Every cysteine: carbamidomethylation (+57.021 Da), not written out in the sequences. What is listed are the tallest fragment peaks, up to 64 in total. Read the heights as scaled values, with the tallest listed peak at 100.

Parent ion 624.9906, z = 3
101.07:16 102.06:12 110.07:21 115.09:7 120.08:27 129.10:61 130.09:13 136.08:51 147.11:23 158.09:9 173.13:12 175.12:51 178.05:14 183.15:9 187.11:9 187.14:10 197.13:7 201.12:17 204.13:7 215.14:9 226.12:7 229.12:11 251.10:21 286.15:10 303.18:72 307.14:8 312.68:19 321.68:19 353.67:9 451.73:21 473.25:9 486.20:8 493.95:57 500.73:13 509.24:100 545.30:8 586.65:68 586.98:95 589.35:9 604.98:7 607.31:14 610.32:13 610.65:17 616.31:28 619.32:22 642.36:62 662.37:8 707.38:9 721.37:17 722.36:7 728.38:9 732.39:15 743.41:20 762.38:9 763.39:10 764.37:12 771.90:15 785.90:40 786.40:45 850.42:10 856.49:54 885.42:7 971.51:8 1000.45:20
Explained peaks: 175.12 -> y1 +R; 303.18 -> y2 +Q; 545.30 -> y4 +LE; 642.36 -> y5 +P; 321.68 -> y5++; 743.41 -> y6 +T; 856.49 -> y7 +I; 971.51 -> y8 +D; 662.37 -> y11++ +RPV; 493.95 -> y12+++ +R; 586.65 -> y14+++ +YD; 353.67 -> b5++; 451.73 -> b7++ +PV; 509.24 -> b8++ +D; 616.31 -> b10++ +IT; 721.37 -> b12++ +PL; 785.90 -> b13++ +E; 158.09 -> y1-NH3; 286.15 -> y2-NH3; 885.42 -> b7-NH3; 1000.45 -> b8-NH3; 500.73 -> b8-NH3++; 251.10 -> a2; 619.32 -> precursor-NH3+++; 187.14 -> internal IT-CO; 197.13 -> internal PV; 201.12 -> internal DI-CO; 215.14 -> internal IT; 229.12 -> internal DI; 101.07 -> immonium Q; 102.06 -> immonium E; 136.08 -> immonium Y; 586.98 -> y14+++ isotope; 786.40 -> b13++ isotope
Suggested sequence: DYDRRPVDITPLEQR
P(correct): 0.99
Modifications: none
Mass error: +0.5 ppm
Observed mass: 1871.950 Da

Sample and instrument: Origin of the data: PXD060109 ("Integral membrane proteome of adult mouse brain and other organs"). Taxonomy: Mus musculus. Sample conditions: genotype: wild type; material: lung; extract: integral membrane fraction (carbonate-extracted); time: adult. Proteins were digested with trypsin.